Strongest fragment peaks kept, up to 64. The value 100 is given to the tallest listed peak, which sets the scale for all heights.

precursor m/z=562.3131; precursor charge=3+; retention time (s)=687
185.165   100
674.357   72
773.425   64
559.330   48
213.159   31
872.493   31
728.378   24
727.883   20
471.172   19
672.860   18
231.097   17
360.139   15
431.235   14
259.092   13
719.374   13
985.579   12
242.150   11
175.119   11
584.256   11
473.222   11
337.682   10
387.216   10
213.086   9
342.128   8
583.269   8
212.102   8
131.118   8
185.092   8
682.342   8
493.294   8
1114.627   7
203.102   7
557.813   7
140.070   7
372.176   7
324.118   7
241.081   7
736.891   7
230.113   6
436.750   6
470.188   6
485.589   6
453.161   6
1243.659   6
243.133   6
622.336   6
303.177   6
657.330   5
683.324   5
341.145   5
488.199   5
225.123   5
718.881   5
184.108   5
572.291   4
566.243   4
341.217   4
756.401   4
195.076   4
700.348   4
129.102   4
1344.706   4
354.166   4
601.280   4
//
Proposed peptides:
1. VLQTEELVVN(+0.98)KQQR, 99%
Modified residues: deamidation on N10; Formula: C72H125N21O25; Precursor error: +1.1 ppm; Intensity explained: 84%; Bond coverage: 12 of 13; Species: Homo sapiens; Residues the ladder does not order: V1-L2
Fragment ions: 185.165 -> a2 | 674.357 -> y5 | 773.425 -> y6 | 559.330 -> y4 | 213.159 -> b2 | 872.493 -> y7 | 728.378 -> y12-NH3²⁺ | 727.883 -> y12-H2O²⁺ | 672.860 -> y11²⁺ | 231.097 -> internal TE | 360.139 -> internal TEE | 431.235 -> y3 | 259.092 -> internal EE | 985.579 -> y8 | 242.150 -> internal LQ | 175.119 -> y1 | 473.222 -> internal TEEL | 337.682 -> y5²⁺ | 387.216 -> y6²⁺ | 213.086 -> internal TE-H2O | 342.128 -> internal TEE-H2O | 212.102 -> internal QT-H2O | 682.342 -> b6-H2O | 493.294 -> y8²⁺ | 1114.627 -> y9 | 203.102 -> internal TE-CO | 557.813 -> y9²⁺ | 372.176 -> internal EEL | 241.081 -> internal EE-H2O | 736.891 -> y12²⁺ | 230.113 -> internal QT | 436.750 -> y7²⁺ | 1243.659 -> y10 | 243.133 -> internal EL | 622.336 -> y10²⁺ | 303.177 -> y2 | 657.330 -> y5-NH3 | 683.324 -> b6-NH3 | 488.199 -> internal QTEE | 225.123 -> internal EL-H2O | 341.217 -> b3 | 756.401 -> y6-NH3 | 700.348 -> b6 | 1344.706 -> y11 | 354.166 -> internal EEL-H2O

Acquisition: The analysed material came from Homo sapiens. Experimental condition: material: seminal plasma. Fragmentation was done with HCD.